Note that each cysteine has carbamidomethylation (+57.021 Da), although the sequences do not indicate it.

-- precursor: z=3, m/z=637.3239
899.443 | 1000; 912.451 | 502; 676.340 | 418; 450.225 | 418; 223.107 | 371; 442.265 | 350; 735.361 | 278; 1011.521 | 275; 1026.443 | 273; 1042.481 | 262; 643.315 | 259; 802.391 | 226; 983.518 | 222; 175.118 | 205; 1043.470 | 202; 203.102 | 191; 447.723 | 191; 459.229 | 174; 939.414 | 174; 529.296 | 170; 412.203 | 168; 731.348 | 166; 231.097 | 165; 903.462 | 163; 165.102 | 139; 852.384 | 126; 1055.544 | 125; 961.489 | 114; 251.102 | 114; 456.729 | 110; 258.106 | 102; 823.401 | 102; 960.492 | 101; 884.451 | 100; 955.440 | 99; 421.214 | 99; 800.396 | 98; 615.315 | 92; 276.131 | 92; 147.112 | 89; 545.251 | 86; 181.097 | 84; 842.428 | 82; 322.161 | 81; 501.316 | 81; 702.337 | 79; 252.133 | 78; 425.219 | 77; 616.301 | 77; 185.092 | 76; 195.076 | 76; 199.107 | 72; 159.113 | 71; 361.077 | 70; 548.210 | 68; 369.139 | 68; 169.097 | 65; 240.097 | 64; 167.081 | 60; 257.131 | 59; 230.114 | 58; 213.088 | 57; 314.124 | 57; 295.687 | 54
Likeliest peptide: RSSQPSPTAVPASDSPPTK, probability 99%
Modified residues: none
Chemical formula: C80H132N24O30
Calculated mass: 1908.9541 Da
Precursor error: -2.2 ppm
Share of listed intensity explained: 50%
Species: Homo sapiens
Residues whose order the peaks leave open: R1-Q4, P5-S6, P7-T8, S13-D14, P16-T18
Interpreted peaks: 147.112: y1 | 442.265: y4 | 529.296: y5 | 731.348: y7 | 802.391: y8 | 899.443: y9 | 450.225: y9++ | 459.229: b4 | 643.315: b6 | 322.161: b6++ | 421.214: b8++ | 912.451: b9 | 456.729: b9++ | 1011.521: b10 | 823.401: b8-H2O | 412.203: b8-H2O++ | 447.723: b9-H2O++ | 615.315: a6 | 884.451: a9 | 983.518: a10 | 167.081: PS-H2O internal | 169.097: PA internal | 181.097: PT-H2O internal | 185.092: PS internal | 199.107: PT internal

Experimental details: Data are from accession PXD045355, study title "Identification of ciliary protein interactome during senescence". Material from Homo sapiens was analysed. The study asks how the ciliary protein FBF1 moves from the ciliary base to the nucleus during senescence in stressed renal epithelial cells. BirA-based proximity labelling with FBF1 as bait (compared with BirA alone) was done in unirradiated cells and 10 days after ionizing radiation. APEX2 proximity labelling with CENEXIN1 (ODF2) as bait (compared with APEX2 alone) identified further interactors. Digestion of the proteins employed trypsin. MS instrument: Q Exactive.